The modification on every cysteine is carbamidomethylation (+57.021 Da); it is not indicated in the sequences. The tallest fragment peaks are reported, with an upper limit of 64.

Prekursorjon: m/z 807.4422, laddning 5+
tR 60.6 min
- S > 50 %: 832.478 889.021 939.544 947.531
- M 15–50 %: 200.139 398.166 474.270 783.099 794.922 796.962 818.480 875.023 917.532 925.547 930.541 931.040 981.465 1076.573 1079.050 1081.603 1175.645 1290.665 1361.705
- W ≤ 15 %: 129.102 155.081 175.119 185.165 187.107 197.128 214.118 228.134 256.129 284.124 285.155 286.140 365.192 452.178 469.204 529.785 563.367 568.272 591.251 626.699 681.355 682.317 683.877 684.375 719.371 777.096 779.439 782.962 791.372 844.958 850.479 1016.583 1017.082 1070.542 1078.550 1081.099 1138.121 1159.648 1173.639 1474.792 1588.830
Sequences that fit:
1. LVNERPATTLRDLLAITPGENAVNIADVEPASELFKR (confidence 99%)
Modifications: none
Calculated mass: 4032.1644 Da
Precursor mass error: +2.5 ppm
Share of listed intensity explained: 79%
Bonds covered: 20 of 36
Observed mass: 4032.175 Da
Order not shown by the fragments: L1-D12, P18-G19, S32-E33, L34-K36
Annotation: 155.081: internal PG; 175.119: y(1)+; 185.165: a(2)+; 200.139: internal NI-CO; 214.118: internal VN; 228.134: internal NI; 256.129: internal TPG; 284.124: internal PGE; 285.155: internal NAV; 286.140: internal ADV; 398.166: internal PGEN; 469.204: internal PGENA; 474.270: y(8)++; 529.785: y(9)-H2O++; 563.367: y(4)+; 568.272: internal PGENAV; 626.699: b(17)+++; 681.355: y(12)++; 683.877: b(12)++; 684.375: b(12)++ isotope; 719.371: y(20)+++; 779.439: y(6)+; 794.922: y(14)++; 796.962: b(14)++; 832.478: b(15)++; 850.479: y(7)+; 889.021: b(16)++; 930.541: b(17)-H2O++; 931.040: b(17)-H2O++ isotope; 939.544: b(17)++; 947.531: y(8)+; 1016.583: b(19)++; 1017.082: b(19)++ isotope; 1076.573: y(9)+; 1078.550: y(20)++; 1079.050: y(20)++ isotope; 1081.099: b(20)++; 1081.603: b(20)++ isotope; 1138.121: b(21)++; 1173.639: b(22)++; 1175.645: y(10)+; 1290.665: y(11)+; 1361.705: y(12)+; 1474.792: y(13)+; 1588.830: y(14)+

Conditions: Biological source: Escherichia coli. Sample details: run type: fraction series; strain: K12; material: cells; treatment: photo-leucine labelling and in-cell UV crosslinking; dose: 0.75 mM photo-leucine; time: 22 h growth; medium: M9 minimal medium with 0.2% glucose; extract: membrane fraction, crosslinked peptides enriched by SCX and SEC; fraction: SCX20_SEC6. Enzymatic digestion was performed using trypsin. MS instrument: Orbitrap Fusion Lumos.